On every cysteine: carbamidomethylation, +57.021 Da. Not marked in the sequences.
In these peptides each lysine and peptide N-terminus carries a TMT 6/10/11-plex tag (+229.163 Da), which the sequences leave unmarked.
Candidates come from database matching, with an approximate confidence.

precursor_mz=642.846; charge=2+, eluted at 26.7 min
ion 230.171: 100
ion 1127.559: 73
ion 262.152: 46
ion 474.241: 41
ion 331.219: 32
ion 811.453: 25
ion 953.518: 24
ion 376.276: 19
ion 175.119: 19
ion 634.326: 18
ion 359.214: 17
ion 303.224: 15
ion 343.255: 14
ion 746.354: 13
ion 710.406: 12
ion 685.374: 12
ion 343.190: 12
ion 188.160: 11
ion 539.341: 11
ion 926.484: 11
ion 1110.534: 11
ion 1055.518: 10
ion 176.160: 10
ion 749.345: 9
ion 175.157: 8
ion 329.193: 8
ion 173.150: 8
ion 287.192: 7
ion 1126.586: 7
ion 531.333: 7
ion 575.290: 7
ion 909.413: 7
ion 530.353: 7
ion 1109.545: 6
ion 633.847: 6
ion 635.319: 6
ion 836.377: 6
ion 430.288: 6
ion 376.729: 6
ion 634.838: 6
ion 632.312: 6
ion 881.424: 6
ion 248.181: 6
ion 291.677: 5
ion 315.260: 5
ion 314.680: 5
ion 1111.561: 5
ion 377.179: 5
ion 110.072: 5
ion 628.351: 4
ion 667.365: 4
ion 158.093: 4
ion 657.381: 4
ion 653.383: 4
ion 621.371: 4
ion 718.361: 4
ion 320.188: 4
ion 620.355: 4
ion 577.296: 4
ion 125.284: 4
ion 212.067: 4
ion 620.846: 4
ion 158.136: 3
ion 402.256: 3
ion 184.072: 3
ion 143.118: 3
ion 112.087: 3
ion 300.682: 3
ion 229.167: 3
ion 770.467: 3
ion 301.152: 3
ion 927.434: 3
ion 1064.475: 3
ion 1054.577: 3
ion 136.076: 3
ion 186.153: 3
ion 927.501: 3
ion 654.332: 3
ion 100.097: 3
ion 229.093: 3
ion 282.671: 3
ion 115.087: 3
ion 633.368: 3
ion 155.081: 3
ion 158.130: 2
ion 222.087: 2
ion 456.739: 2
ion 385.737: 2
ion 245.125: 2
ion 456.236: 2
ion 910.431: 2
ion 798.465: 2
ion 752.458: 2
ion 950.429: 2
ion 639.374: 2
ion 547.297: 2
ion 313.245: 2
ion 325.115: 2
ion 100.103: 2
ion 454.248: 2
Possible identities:
  EDTGNYK [secure]
Formula: C50[13C]8H91N11[15N]2O19
Monoisotopic mass: 1283.6763 Da
Share of listed intensity explained: 37%
Bonds covered: 6 of 6
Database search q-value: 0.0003
Precursor neutral mass: 1283.677 Da
Order taken from the database: none
Peaks accounted for:
| m/z | ion |
|---|---|
| 136.076 | immonium Y |
| 230.171 | tag ion |
| 331.219 | a1 |
| 359.214 | b1 |
| 376.276 | y1 |
| 474.241 | b2 |
| 539.341 | y2 |
| 547.297 | a3 |
| 575.290 | b3 |
| 632.312 | b4 |
| 633.847 | precursor-H2O++ |
| 653.383 | y3 |
| 710.406 | y4 |
| 718.361 | a5 |
| 746.354 | b5 |
| 811.453 | y5 |
| 881.424 | a6 |
| 909.413 | b6 |
| 926.484 | y6 |

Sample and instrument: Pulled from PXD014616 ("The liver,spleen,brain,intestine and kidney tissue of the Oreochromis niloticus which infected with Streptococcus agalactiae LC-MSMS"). Organism: Oreochromis niloticus niloticus. Experimental condition: fraction: 5. Proteins were subjected to digestion with trypsin. Tandem mass spectra were obtained on Q Exactive by means of HCD fragmentation.